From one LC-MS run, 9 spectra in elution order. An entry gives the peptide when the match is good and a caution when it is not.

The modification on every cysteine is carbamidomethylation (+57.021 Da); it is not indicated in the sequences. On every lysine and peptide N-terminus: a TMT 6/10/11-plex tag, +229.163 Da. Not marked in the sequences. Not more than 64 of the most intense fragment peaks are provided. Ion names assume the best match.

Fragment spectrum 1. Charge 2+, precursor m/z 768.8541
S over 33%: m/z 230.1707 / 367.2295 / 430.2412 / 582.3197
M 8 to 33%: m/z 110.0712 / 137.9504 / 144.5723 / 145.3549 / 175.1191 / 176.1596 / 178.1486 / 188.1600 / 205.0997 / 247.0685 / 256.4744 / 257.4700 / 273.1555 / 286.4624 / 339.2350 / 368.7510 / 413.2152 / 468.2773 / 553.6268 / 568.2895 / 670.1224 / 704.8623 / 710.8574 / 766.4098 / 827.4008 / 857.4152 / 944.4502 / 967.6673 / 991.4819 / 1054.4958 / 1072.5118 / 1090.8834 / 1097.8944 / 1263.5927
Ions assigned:
mz,ion
175.1191,y1
430.2412,y4
367.2295,b1
468.2773,b2
582.3197,b3
766.4098,b5
413.2152,y4-NH3
857.4152,y9-H3PO4
1072.5118,y11-H3PO4
339.2350,a1
110.0712,immonium H
230.1707,intact tag
Assignment: HTNPSSSS[Phospho]PGTR (0.75) or HTNPSS[Phospho]SSPGTR (0.10) or HTNPSSS[Phospho]SPGTR (0.10) or HTNPS[Phospho]SSSPGTR (0.05)

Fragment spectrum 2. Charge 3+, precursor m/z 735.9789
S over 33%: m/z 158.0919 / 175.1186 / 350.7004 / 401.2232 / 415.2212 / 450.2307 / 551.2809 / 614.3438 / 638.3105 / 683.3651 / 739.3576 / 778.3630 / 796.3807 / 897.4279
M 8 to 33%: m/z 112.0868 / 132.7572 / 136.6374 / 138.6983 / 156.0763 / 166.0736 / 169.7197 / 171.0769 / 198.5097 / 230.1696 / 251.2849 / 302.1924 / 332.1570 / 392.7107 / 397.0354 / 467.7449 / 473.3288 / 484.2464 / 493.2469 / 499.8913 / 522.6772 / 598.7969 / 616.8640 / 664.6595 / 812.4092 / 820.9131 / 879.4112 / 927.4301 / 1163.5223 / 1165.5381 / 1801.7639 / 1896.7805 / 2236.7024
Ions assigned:
mz,ion
175.1186,y1
450.2307,y4
551.2809,y5
638.3105,y6
739.3576,y7
796.3807,y8
897.4279,y9
158.0919,y1-NH3
332.1570,y3-NH3
778.3630,y8-H2O
879.4112,y9-H2O
614.3438,b4-NH3
350.7004,b5-H3PO4(2+)
415.2212,b6-H3PO4(2+)
112.0868,immonium R-NH3
230.1696,intact tag
Assignment: SRTGS[Phospho]ESS[Phospho]QTGTSTTSSR (0.40) or SRTGS[Phospho]ES[Phospho]SQTGTSTTSSR (0.30) or S[Phospho]RTGSESS[Phospho]QTGTSTTSSR (0.10) or S[Phospho]RTGSES[Phospho]SQTGTSTTSSR (0.05)

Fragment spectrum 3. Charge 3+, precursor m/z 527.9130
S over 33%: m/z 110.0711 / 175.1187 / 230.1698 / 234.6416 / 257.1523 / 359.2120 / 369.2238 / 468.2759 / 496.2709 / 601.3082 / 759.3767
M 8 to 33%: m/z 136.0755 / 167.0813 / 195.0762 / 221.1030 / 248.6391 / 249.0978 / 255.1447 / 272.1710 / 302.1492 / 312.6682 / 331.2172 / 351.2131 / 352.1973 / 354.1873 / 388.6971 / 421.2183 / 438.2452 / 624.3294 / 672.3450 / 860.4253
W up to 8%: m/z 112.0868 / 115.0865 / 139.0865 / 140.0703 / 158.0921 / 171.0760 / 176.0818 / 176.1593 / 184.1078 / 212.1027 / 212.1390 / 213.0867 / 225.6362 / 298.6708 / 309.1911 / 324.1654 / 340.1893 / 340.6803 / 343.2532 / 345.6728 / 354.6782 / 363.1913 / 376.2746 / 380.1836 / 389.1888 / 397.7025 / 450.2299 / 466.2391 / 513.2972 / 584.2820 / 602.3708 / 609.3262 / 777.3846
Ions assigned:
mz,ion
175.1187,y1
272.1710,y2
369.2238,y3
359.2120,b1
496.2709,b2
248.6391,b2(2+)
624.3294,b3
312.6682,b3(2+)
363.1913,b4(2+)
158.0921,y1-NH3
255.1447,y2-NH3
351.2131,y3-H2O
352.1973,y3-NH3
438.2452,y4-H3PO4
601.3082,y5-H3PO4
672.3450,y6-H3PO4
759.3767,y7-H3PO4
860.4253,y8-H3PO4
354.1873,b4-H2O(2+)
354.6782,b4-NH3(2+)
397.7025,b5-H2O(2+)
331.2172,a1
468.2759,a2
110.0711,immonium H
112.0868,immonium R-NH3
136.0755,immonium Y
230.1698,intact tag
Assignment: EHQTSAYS[Phospho]PPR (0.99)

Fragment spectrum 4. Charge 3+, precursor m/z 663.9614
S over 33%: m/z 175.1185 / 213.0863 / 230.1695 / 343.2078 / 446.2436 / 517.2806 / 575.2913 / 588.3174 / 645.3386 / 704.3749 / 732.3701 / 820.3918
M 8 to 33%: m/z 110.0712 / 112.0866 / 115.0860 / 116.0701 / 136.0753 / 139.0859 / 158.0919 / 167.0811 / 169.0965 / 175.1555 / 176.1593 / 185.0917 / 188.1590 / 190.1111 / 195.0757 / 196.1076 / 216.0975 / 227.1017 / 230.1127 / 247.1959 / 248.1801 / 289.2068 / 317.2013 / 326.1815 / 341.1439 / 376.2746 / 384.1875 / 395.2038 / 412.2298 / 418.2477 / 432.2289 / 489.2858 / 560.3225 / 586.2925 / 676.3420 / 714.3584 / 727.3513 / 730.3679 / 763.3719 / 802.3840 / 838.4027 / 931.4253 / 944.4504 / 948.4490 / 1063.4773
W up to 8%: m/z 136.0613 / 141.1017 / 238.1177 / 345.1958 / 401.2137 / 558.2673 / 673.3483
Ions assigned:
mz,ion
175.1185,y1
343.2078,y3
317.2013,b1
446.2436,b2
517.2806,b3
588.3174,b4
645.3386,b5
732.3701,b6
944.4504,b8
158.0919,y1-NH3
326.1815,y3-NH3
412.2298,y4-H3PO4
575.2913,y5-H3PO4
676.3420,y6-H3PO4
763.3719,y7-H3PO4
820.3918,y8-H3PO4
948.4490,y9-H3PO4
1063.4773,y10-H3PO4
714.3584,b6-H2O
289.2068,a1
418.2477,a2
489.2858,a3
560.3225,a4
704.3749,a6
141.1017,int(PA-CO)
167.0811,int(SP-H2O)
169.0965,int(PA)
185.0917,int(SP)
213.0863,int(PD)
216.0975,int(AGS)
341.1439,int(PDQ)
112.0866,immonium R-NH3
136.0753,immonium Y
230.1695,intact tag
Assignment: SEAAGSPDQGSTYS[Phospho]PAR (0.99)

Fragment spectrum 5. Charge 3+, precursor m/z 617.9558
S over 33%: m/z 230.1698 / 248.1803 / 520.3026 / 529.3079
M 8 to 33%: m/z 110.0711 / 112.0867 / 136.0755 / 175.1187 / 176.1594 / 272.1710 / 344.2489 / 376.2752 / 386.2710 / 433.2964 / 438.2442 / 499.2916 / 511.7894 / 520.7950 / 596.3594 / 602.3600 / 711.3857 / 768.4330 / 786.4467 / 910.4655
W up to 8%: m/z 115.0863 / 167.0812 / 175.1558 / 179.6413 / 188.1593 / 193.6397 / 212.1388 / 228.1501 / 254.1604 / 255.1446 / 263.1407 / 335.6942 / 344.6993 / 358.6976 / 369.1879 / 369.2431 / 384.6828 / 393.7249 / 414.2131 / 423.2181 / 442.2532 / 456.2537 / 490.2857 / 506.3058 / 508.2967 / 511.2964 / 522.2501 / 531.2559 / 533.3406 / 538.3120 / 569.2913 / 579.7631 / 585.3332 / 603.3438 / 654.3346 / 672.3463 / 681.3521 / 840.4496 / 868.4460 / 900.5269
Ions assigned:
mz,ion
376.2752,y1
433.2964,y2
596.3594,y3
711.3857,y4
386.2710,b1
193.6397,b1(2+)
358.6976,b4(2+)
423.2181,b5(2+)
228.1501,b2-H2O(2+)
414.2131,b5-H2O(2+)
522.2501,b7-H3PO4(2+)
579.7631,b8-H3PO4(2+)
112.0867,immonium R-NH3
136.0755,immonium Y
230.1698,intact tag
Assignment: RSNEET[Phospho]DDYGK (0.95) or RS[Phospho]NEETDDYGK (0.05)

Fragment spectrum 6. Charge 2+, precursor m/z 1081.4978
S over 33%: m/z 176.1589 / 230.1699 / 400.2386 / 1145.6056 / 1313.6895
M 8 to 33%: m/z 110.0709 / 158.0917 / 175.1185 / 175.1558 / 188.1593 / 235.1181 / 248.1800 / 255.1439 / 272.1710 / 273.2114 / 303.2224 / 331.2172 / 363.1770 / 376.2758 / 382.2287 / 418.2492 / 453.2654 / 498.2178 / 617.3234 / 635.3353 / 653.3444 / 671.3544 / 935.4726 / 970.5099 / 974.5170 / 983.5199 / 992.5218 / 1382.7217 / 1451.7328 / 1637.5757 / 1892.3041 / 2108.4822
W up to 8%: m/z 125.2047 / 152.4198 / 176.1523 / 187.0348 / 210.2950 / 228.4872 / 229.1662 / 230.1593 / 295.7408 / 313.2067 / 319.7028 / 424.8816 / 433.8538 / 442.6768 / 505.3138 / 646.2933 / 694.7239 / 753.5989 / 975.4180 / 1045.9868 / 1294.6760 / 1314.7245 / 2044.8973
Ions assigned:
mz,ion
175.1185,y1
272.1710,y2
935.4726,y8
1145.6056,y10
1313.6895,y12
331.2172,b1
498.2178,b2
158.0917,y1-NH3
255.1439,y2-NH3
1382.7217,y13-H3PO4
400.2386,b2-H3PO4
303.2224,a1
363.1770,int(PHQ)
110.0709,immonium H
230.1699,intact tag
Assignment: TS[Phospho]PSS[Phospho]PAPLPHQEATPR (0.50) or TSPS[Phospho]S[Phospho]PAPLPHQEATPR (0.45)

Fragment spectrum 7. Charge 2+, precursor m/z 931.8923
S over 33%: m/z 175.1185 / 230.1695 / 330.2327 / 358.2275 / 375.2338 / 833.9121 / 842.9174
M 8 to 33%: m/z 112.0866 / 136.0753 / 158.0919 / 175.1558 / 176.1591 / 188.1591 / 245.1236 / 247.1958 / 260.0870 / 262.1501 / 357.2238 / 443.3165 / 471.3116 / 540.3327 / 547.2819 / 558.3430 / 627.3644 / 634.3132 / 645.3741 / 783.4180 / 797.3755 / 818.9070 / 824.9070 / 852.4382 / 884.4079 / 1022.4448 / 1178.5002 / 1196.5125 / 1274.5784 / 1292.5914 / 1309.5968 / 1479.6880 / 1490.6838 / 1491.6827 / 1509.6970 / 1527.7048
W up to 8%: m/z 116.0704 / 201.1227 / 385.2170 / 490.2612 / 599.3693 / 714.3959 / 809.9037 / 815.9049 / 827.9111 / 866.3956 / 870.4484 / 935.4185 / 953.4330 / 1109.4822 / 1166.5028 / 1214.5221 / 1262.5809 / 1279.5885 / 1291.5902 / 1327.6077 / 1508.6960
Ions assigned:
mz,ion
175.1185,y1
262.1501,y2
375.2338,y3
490.2612,y4
547.2819,y5
634.3132,y6
797.3755,y7
884.4079,y8
358.2275,b1
471.3116,b2
558.3430,b3
645.3741,b4
158.0919,y1-NH3
245.1236,y2-NH3
357.2238,y3-H2O
866.3956,y8-H2O
953.4330,y9-H3PO4
540.3327,b3-H2O
627.3644,b4-H2O
714.3959,b5-H3PO4
330.2327,a1
443.3165,a2
201.1227,int(LS)
260.0870,int(SGD)
112.0866,immonium R-NH3
136.0753,immonium Y
230.1695,intact tag
Assignment: QLSSS[Phospho]S[Phospho]SYSGDISR (0.75) or QLSSS[Phospho]SS[Phospho]YSGDISR (0.10) or QLSS[Phospho]SS[Phospho]SYSGDISR (0.10)

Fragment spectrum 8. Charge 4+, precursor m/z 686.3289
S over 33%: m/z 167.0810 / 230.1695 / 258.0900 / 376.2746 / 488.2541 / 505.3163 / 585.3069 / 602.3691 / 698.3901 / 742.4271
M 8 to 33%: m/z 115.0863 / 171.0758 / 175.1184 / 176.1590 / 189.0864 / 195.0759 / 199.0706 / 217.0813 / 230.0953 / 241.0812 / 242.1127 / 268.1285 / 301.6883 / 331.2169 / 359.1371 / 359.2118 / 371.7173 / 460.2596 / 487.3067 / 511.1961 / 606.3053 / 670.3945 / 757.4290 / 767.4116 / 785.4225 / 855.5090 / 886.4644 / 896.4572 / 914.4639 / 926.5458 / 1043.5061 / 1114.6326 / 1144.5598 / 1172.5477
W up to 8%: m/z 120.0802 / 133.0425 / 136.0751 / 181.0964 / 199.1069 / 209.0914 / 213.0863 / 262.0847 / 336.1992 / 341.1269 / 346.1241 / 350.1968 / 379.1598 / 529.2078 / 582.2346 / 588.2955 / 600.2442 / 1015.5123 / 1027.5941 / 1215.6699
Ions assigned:
mz,ion
376.2746,y1
505.3163,y2
602.3691,y3
301.6883,y3(2+)
359.2118,b1
488.2541,b2
585.3069,b3
698.3901,b4
785.4225,b5
914.4639,b6
1043.5061,b7
1172.5477,b8
487.3067,y2-H2O
336.1992,y4-H3PO4(2+)
742.4271,y5-H3PO4
371.7173,y5-H3PO4(2+)
855.5090,y6-H3PO4
926.5458,y7-H3PO4
1027.5941,y8-H3PO4
1114.6326,y9-H3PO4
1215.6699,y10-H3PO4
767.4116,b5-H2O
896.4572,b6-H2O
331.2169,a1
460.2596,a2
670.3945,a4
757.4290,a5
886.4644,a6
1015.5123,a7
1144.5598,a8
171.0758,int(TS-H2O)
189.0864,int(TS)
199.0706,int(SE-H2O)
217.0813,int(SE)
230.0953,int(PC-CO)
258.0900,int(PC)
262.0847,int(CT)
341.1269,int(PCT-H2O)
346.1241,int(SEE)
359.1371,int(PCT)
133.0425,immonium C(cam)
230.1695,intact tag
Assignment: EEPLSEEEPCTSTAIAS[Phospho]PEK (0.99)

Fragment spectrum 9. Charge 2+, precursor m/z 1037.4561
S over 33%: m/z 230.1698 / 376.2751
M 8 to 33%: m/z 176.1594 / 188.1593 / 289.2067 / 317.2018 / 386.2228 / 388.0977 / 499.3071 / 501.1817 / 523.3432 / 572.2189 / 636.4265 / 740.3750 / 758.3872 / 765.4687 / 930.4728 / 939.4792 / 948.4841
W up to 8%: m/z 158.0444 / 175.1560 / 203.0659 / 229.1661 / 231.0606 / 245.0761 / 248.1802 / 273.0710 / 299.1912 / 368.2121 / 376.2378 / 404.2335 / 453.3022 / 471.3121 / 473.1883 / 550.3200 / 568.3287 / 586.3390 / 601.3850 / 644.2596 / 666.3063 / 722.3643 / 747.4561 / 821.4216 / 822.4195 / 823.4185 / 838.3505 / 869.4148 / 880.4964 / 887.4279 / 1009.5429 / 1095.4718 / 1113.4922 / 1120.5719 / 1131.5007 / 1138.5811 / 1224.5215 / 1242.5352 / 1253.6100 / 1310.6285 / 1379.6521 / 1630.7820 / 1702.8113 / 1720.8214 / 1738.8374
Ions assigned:
mz,ion
376.2751,y1
523.3432,y2
636.4265,y3
765.4687,y4
880.4964,y5
1009.5429,y6
1138.5811,y7
1253.6100,y8
1310.6285,y9
317.2018,b1
747.4561,y4-H2O
1120.5719,y7-H2O
1379.6521,y10-H3PO4
386.2228,b2-H3PO4
499.3071,b3-H3PO4
666.3063,b4-H3PO4
838.3505,b6-H3PO4
289.2067,a1
230.1698,intact tag
Assignment: SS[Phospho]LS[Phospho]GDEEDELFK (0.95)

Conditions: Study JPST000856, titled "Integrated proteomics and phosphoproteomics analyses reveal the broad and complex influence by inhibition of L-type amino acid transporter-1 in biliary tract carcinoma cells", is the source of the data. The biological source of the sample is Homo sapiens. Sample details: strain: KKU-100; material: biliary tract cancer cells; extract: IMAC phosphopeptide enrichment. The proteins underwent trypsin digestion. Analysis was carried out on Q Exactive.